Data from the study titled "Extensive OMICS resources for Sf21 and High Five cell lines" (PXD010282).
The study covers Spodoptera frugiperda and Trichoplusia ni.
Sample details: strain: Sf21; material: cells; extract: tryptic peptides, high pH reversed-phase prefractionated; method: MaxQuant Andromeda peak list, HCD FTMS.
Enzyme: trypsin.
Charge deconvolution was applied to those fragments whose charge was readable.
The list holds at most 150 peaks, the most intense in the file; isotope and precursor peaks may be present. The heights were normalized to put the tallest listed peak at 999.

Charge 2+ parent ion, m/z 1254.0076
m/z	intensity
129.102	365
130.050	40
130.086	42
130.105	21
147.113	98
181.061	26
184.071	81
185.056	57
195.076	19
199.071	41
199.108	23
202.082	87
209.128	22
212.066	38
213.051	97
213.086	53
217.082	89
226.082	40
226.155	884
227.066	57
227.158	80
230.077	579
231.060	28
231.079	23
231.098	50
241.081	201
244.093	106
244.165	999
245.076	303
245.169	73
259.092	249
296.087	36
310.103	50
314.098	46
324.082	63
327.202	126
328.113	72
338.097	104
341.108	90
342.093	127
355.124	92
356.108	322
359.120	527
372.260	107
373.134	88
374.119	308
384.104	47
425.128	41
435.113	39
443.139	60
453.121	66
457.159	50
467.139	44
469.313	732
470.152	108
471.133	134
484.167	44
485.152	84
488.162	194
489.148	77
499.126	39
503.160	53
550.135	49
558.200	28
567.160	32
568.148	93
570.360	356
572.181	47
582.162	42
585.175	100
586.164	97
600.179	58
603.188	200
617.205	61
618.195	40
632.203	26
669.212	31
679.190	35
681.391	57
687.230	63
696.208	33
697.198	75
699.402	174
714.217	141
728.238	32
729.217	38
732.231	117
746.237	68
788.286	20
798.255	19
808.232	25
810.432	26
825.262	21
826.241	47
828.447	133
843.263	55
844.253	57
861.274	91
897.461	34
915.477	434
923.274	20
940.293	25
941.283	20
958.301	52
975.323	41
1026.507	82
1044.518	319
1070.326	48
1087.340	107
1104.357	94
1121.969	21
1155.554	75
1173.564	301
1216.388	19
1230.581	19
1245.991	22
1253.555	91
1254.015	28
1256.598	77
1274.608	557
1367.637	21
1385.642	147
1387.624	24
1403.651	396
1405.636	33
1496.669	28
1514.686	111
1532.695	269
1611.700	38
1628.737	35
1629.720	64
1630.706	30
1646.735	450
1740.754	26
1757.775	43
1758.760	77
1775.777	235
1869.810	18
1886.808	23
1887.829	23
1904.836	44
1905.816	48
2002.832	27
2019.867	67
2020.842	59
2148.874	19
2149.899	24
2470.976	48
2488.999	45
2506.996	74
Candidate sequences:
- NDEEDEENEETEESEETPKPK	0.99
Modified residues: none
Monoisotopic mass: 2505.9991 Da
Precursor error: +0.6 ppm
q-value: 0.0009
Observed mass: 2506.001 Da
Residues the ladder does not order: N1-D2
Ions assigned:
129.102,y1-H2O
130.086,y1-NH3
130.105,y1-H2O isotope
147.113,y1
199.071,int(ES-H2O)
199.108,int(TP)
202.082,a2
212.066,b2-H2O
213.051,b2-NH3
213.086,int(ET-H2O)
217.082,int(ES)
226.082,int(EN-H2O)
226.155,y2-H2O
227.066,int(DE-H2O)
227.158,y2-H2O isotope
230.077,b2
231.079,b2 isotope
231.098,int(ET)
241.081,int(EE-H2O)
244.093,int(EN)
244.165,y2
245.076,int(DE)
245.169,y2 isotope
259.092,int(EE)
327.202,int(TPK)
341.108,b3-H2O
342.093,b3-NH3
355.124,int(EEN-H2O)
356.108,int(DEE-H2O)
359.120,b3
372.260,y3
373.134,int(EEN)
374.119,int(DEE)
469.313,y4
470.152,b4-H2O
471.133,b4-NH3
488.162,b4
489.148,int(DEED)
503.160,int(EEDE)
570.360,y5
585.175,b5-H2O
586.164,b5-NH3
603.188,b5
681.391,y6-H2O
699.402,y6
714.217,b6-H2O
732.231,b6
810.432,y7-H2O
828.447,y7
843.263,b7-H2O
844.253,b7-NH3
861.274,b7
897.461,y8-H2O
915.477,y8
975.323,b8
1026.507,y9-H2O
1044.518,y9
1087.340,b9-NH3
1104.357,b9
1155.554,y10-H2O
1173.564,y10
1256.598,y11-H2O
1274.608,y11
1385.642,y12-H2O
1403.651,y12
1514.686,y13-H2O
1532.695,y13
1628.737,y14-H2O
1629.720,y14-NH3
1646.735,y14
1757.775,y15-H2O
1758.760,y15-NH3
1775.777,y15
1886.808,y16-H2O
1904.836,y16
2002.832,y17-NH3
2148.874,y18
2506.996,precursor